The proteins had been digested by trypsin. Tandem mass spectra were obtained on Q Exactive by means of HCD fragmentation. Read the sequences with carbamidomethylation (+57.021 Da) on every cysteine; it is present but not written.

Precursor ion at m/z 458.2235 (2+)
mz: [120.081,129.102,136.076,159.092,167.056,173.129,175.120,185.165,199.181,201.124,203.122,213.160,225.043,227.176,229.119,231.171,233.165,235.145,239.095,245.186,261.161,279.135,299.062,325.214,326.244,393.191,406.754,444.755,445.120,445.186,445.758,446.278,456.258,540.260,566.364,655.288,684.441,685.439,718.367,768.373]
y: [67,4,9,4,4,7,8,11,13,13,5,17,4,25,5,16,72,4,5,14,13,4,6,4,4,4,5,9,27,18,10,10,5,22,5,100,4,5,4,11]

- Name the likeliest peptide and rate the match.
  FIDFMSR
Confidence: very high

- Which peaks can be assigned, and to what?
  175.120 y1 +R | 393.191 y3 +MS | 540.260 y4 +F | 655.288 y5 +D | 768.373 y6 +I | 261.161 b2 +FI | 233.165 a2 | 201.124 ID-CO internal | 229.119 ID internal | 120.081 immonium F

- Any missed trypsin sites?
  None present.